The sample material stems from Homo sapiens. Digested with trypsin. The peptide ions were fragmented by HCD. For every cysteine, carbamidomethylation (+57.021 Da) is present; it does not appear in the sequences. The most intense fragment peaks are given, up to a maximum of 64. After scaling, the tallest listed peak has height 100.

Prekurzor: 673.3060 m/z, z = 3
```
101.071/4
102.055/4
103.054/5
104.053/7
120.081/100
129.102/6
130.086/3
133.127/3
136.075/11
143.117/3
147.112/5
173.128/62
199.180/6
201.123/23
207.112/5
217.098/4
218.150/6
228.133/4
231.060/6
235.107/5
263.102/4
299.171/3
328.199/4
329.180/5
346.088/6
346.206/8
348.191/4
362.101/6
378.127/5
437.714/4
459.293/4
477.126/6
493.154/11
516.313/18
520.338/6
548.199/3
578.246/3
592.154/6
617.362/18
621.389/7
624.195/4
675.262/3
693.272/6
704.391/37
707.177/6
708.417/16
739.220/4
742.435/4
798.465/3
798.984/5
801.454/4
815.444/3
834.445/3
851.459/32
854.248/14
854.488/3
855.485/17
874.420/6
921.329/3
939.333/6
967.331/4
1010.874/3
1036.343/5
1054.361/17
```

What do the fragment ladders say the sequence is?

Converting the precursor at m/z 673.3060 (3+) to neutral mass gives 2016.896 Da.

y ladder, starting at 19.018 for water plus a proton, read from the C-terminus:
y1 147.112: +128.094 = K
y2 218.150: +71.038 = A
y3 346.206: +128.056 = Q
y4 459.293: +113.087 = L/I
y5 516.313: +57.020 = G
y6 617.362: +101.049 = T
y7 704.391: +87.029 = S
y8 851.459: +147.068 = F
What remains between the final y ion and the whole peptide (MH+)? 1166.44 = an open gap

b series | from N-terminus | start H+ (1.007):
b2 201.123: +200.116 = a gap that may be L/I + S, or T + V (this step gives no order)
b3 348.191: +147.068 = F
b5 578.246: +230.055 = a gap consistent with D + D
b6 693.272: +115.026 = D
b8 939.333: +246.061 = a gap that may be D + M (this step gives no order)
b9 1054.361: +115.028 = D

From b 1054.361, y 851.459 and the neutral mass: 113.09 = L/I

Result: {200.116}F{230.055}D{246.061}DLFSTGLQAK, incomplete where a mass is shown. Leu and Ile weigh the same, so both are written L.

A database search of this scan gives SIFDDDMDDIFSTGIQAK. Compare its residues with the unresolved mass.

The gap of 200.116 is SI, calculated 200.116.
The gap of 230.055 is DD, calculated 230.054.
The gap of 246.061 is MD, calculated 246.067.
Peptide mass: 2016.899 Da (calculated).

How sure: almost certain
Fragment annotation: 120.081: immonium F; 173.128: a2; 704.391: y7; 851.459: y8; 201.123: b2; 516.313: y5; 617.362: y6; 1054.361: b9; 493.154: internal FDDD; 346.206: y3; 104.053: immonium M; 346.088: internal DDD; 693.272: b6; 362.101: internal DDM; 129.102: y1-H2O; 477.126: internal DDDM; 939.333: b8; 218.150: y2; 231.060: internal DD; 207.112: internal FS-CO; 378.127: internal FDD; 329.180: y3-NH3; 1036.343: b9-H2O; 147.112: y1; 235.107: internal FS; 101.071: immonium Q; 459.293: y4; 328.199: y3-H2O; 263.102: internal FD; 348.191: b3; 217.098: internal FS-H2O; 675.262: b6-H2O; 921.329: b8-H2O; 299.171: internal GIQ; 834.445: y8-NH3; 130.086: y1-NH3; 578.246: b5